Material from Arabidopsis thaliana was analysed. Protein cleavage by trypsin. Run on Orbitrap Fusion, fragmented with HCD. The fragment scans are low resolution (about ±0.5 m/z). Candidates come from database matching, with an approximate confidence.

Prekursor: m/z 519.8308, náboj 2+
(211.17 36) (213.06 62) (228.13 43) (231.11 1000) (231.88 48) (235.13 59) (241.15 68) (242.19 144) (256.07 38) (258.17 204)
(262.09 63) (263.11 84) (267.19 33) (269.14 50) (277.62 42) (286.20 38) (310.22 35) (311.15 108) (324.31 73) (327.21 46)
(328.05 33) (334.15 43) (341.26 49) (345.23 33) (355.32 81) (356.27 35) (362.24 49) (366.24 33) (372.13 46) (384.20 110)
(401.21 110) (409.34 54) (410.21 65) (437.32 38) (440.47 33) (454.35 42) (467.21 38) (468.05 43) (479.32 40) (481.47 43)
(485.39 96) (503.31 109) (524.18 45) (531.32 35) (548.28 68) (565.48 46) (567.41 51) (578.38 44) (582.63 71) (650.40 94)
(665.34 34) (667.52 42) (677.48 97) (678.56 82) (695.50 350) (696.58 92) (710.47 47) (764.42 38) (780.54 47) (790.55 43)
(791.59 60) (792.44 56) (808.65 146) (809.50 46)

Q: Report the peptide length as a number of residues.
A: The peptide is 10 residues long.

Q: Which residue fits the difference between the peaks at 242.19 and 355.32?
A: Observed difference: 113.13. Matching residue: leucine or isoleucine (L/I). Residue mass: 113.08.

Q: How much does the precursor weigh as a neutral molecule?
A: Using (m/z − 1.00728) × 2, the mass is 1037.647 Da.

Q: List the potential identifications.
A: AGIIDPLKVI
Estimated confidence: fairly confident, 90%

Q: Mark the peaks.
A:
231.11  y2
242.19  b3
327.21  a4
341.26  y3-H2O
355.32  b4
567.41  b6
790.55  b8-H2O
791.59  b8-NH3
808.65  b8
809.50  b8 isotope